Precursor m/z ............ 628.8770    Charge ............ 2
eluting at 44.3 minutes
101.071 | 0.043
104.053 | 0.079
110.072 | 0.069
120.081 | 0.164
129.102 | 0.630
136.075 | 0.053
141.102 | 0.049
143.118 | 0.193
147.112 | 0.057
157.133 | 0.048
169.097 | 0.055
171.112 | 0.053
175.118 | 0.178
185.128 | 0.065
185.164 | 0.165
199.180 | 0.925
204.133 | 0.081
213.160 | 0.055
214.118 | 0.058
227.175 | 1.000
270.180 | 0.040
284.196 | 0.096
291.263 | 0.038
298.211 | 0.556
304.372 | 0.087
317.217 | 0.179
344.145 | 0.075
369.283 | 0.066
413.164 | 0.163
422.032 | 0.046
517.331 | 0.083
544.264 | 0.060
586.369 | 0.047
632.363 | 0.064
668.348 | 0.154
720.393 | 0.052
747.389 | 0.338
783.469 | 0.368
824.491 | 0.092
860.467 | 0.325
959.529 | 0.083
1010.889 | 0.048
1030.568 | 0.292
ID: ILAVLDN[Deamidated]SLIGK, 99%
Modified residues: deamidation on N7; Elemental formula: C57H101N13O18; Error: +0.6 ppm; Bonds covered: 9 of 11; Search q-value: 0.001; Neutral mass: 1255.739 Da; Order not fixed by the main ion series: S8-L9
Identified fragments: 227.175 [b2], 199.180 [a2], 129.102 [y1-18], 298.211 [b3], 747.389 [y7], 860.467 [y8], 1030.568 [y10], 143.118 [int(AV-28)], 317.217 [y3], 185.164 [int(VL-28)], 284.196 [int(LAV)], 517.331 [y5], 959.529 [y9], 204.133 [y2], 344.145 [int(LDN[Deamidated])], 185.128 [int(LA)], 632.363 [y6], 147.112 [y1], 213.160 [int(VL)], 171.112 [int(AV)], 157.133 [int(LA-28)]

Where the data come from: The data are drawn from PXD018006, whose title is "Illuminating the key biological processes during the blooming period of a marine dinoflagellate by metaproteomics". The sample is from Prorocentrum donghaiense. Recorded for this sample: material: cells (field phytoplankton); setting: coastal sea, dinoflagellate bloom area; extract: tryptic peptides, high-pH reversed-phase fraction. Digestion: trypsin. Acquired on Q Exactive HF with HCD.